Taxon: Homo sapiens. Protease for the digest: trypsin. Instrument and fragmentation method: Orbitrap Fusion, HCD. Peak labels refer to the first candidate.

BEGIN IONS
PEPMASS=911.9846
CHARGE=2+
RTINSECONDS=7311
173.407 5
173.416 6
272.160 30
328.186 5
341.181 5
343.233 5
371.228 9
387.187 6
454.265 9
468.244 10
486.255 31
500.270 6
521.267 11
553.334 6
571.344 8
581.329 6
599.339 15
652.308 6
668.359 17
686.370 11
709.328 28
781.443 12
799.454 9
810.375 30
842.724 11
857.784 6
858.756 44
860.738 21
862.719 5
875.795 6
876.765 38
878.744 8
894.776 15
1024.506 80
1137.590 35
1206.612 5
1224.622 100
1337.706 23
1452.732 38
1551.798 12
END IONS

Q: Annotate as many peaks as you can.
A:
521.27: y5
652.31: y6 +M
709.33: y7 +G
810.38: y8 +T
1024.51: y10 +LT
1137.59: y11 +I
1224.62: y12 +S
1337.71: y13 +I
1452.73: y14 +D
1551.80: y15 +V
272.16: b3 +TGI
371.23: b4 +V
486.26: b5 +D
599.34: b6 +I
686.37: b7 +S
799.45: b8 +I
1206.61: y12-H2O
468.24: b5-H2O
581.33: b6-H2O
668.36: b7-H2O
781.44: b8-H2O
343.23: a4
571.34: a6
328.19: internal IVD

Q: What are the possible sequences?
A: TGIVDISILTTGMSATSR
Chance of being right: 99%